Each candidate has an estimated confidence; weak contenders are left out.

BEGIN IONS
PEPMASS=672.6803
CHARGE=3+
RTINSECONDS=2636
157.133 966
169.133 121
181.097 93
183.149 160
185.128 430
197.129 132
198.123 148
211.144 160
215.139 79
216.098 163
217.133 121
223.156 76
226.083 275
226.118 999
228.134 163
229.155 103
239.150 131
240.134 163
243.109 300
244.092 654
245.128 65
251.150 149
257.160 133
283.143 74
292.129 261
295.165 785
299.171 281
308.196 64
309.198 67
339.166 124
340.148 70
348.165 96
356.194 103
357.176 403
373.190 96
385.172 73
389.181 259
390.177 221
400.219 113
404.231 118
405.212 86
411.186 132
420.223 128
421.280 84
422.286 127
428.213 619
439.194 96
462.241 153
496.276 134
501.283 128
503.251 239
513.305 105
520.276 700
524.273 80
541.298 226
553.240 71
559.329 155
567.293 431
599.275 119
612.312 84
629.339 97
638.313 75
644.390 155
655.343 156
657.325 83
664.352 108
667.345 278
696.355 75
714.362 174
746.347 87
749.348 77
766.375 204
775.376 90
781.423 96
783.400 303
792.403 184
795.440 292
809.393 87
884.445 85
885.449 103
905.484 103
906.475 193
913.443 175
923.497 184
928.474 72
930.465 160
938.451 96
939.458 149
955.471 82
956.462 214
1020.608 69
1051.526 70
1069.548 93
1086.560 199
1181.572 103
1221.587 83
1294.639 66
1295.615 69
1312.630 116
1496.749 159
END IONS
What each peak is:
mz,ion
157.133,a2+
185.128,b2+
295.165,y2+
299.171,b3+
339.166,LNE-H2O internal
356.194,INQ internal
357.176,LNE internal
373.190,FPQ internal
389.181,PQY internal
390.177,NQF internal
400.219,a4+
404.231,QKF internal
405.212,y3-H2O+
411.186,b4-NH3+
420.223,YQK internal
428.213,b4+
439.194,QFY internal
501.283,QKFP internal
503.251,y4-NH3+
513.305,a5+
520.276,y4+
524.273,b5-NH3+
541.298,b5+
553.240,NQFY internal
567.293,FYQK internal
638.313,b6-NH3+
655.343,b6+
667.345,y5+
766.375,b7-NH3+
783.400,b7+
795.440,y6+
906.475,y7-NH3+
913.443,b8-NH3+
923.497,y7+
930.465,b8+
1086.560,y8+
1221.587,b10+
1496.749,b12+
Ranking:
1) ALNEINQFYQKFPQYL, 0.99
PTMs: none
Molecular formula: C96H138N22O26
Calculated mass: 2015.0153 Da
Explained intensity: 52%
Specificity: one end was not made by the enzyme
Order not fixed by the main ion series: A1-L2, P13-Q14, Y15-L16

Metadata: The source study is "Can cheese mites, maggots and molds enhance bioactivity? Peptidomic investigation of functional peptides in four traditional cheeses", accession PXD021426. Species listed for the study: Bos taurus and Ovis aries. The sample: material: cheese; extract: water extract, Folch upper phase, C18 SPE peptides. Peptides were generated by digestion with trypsin. The mass spectrometer used for acquisition was Q Exactive.